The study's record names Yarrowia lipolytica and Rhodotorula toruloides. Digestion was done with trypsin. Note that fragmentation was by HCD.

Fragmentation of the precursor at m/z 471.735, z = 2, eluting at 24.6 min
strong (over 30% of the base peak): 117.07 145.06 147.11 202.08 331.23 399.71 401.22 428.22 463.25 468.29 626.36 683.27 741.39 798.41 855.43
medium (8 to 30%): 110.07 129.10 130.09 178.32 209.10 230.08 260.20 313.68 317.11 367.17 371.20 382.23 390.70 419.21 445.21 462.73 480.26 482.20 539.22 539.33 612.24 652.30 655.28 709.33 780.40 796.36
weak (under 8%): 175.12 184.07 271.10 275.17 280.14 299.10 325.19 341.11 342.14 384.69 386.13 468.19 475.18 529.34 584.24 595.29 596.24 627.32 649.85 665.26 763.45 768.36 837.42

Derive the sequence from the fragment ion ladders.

Converting the precursor at m/z 471.735 (2+) to neutral mass gives 941.455 Da.

y ions, from the C-terminus, starting at water plus a proton (19.018):
y1 147.11: +128.09 = K
y2 260.20: +113.09 = L/I
y3 331.23: +71.03 = A
y4 468.29: +137.06 = H
y5 539.33: +71.04 = A
y6 626.36: +87.03 = S
y7 741.39: +115.03 = D
y8 798.41: +57.02 = G
y9 855.43: +57.02 = G
Last y -> MH+ (whole peptide): 87.03 = S

The b ions, taken from the N-terminus, build up from a proton (1.007):
b2 145.06: +144.05 = a mass that would fit G + S
b3 202.08: +57.02 = G
b4 317.11: +115.03 = D
b(n) 612.24: +295.13 = a gap, left open
b(n) 683.27: +71.03 = A
b(n) 796.36: +113.09 = L/I
Last b ion to whole peptide (MH+, less water): 128.09 = K

Peptide: SGGDSAHALK | calculated mass: 941.457 Da. The ladders do not distinguish L from I.

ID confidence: very high
Explained peaks: {"H immonium": 110.07, "a2": 117.07, "y1-18": 129.10, "y1-17": 130.09, "b2": 145.06, "y1": 147.11, "b3-18": 184.07, "b3": 202.08, "int(AH)": 209.10, "int(GGD)": 230.08, "y2": 260.20, "int(AHA)": 280.14, "b4-18": 299.10, "y6^2": 313.68, "b4": 317.11, "y3": 331.23, "b8^2": 342.14, "int(SAHA)": 367.17, "y7^2": 371.20, "b5-18": 386.13, "y8-18^2": 390.70, "y8^2": 399.71, "y9-18^2": 419.21, "y9^2": 428.22, "precursor-18^2": 462.73, "y4": 468.29, "y5": 539.33, "a7": 584.24, "b7": 612.24, "y6": 626.36, "a8": 655.28, "b8-18": 665.26, "b8": 683.27, "y7": 741.39, "a9": 768.36, "y8-18": 780.40, "b9": 796.36, "y8": 798.41, "y9-18": 837.42, "y9": 855.43}